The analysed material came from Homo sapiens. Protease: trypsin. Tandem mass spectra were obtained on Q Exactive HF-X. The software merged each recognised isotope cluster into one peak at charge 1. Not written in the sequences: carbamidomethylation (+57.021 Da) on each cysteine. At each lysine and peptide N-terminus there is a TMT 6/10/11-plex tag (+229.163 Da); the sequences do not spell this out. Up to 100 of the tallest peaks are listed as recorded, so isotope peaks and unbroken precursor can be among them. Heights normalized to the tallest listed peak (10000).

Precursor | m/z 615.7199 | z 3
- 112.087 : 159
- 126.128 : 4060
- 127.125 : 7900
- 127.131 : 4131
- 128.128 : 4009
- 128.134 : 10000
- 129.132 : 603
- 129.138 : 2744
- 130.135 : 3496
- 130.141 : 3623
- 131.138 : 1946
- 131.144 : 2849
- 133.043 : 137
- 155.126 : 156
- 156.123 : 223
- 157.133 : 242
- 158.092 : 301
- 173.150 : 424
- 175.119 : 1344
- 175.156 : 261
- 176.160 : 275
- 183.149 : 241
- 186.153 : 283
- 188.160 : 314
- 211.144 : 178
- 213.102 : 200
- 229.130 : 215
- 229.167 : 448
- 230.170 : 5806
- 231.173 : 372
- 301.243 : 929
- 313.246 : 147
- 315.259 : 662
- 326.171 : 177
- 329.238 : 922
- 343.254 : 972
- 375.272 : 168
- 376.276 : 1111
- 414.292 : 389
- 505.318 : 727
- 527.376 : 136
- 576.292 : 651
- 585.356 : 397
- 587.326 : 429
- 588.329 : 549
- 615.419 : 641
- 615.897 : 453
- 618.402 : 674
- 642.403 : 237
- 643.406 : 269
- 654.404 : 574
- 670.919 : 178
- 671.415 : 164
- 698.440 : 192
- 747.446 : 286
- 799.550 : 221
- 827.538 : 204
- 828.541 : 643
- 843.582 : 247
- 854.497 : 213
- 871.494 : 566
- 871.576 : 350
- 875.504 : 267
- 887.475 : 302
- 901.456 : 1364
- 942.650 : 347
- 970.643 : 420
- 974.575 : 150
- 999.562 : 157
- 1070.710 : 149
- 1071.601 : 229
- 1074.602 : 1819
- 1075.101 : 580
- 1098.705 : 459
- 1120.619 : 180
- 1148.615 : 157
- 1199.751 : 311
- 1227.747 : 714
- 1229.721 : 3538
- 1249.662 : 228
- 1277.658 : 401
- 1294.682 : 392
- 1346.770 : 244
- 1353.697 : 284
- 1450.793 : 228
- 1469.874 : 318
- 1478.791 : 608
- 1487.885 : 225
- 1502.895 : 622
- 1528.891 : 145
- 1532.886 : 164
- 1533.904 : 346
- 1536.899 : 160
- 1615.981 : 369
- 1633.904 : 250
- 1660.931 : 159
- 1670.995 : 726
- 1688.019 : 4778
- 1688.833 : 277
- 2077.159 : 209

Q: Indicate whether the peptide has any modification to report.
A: Modifications to report: none.

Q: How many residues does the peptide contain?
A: A total of 10 residues.

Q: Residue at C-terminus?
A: Residue: lysine (K).

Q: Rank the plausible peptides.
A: LGNKVQELEK
Reliability: 0.99

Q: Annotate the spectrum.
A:
reporter	128.134
reporter	127.125
whole tag	230.170
reporter	127.131
reporter	126.128
reporter	128.128
reporter	130.141
reporter	130.135
reporter	131.144
reporter	129.138
reporter	131.138
y1+	376.276
b1+	343.254
y2+	505.318
b7+	1227.747
y3+	618.402
a1+	315.259
y9+	1502.895
reporter	129.132
b6+	1098.705
b5+	970.643
whole tag isotope	231.173
b4+	871.576
a5+	942.650
b9+	1469.874
a7+	1199.751
y4+	747.446
y5+	875.504
a4+	843.582
b8++	670.919
y6+	974.575
a6+	1070.710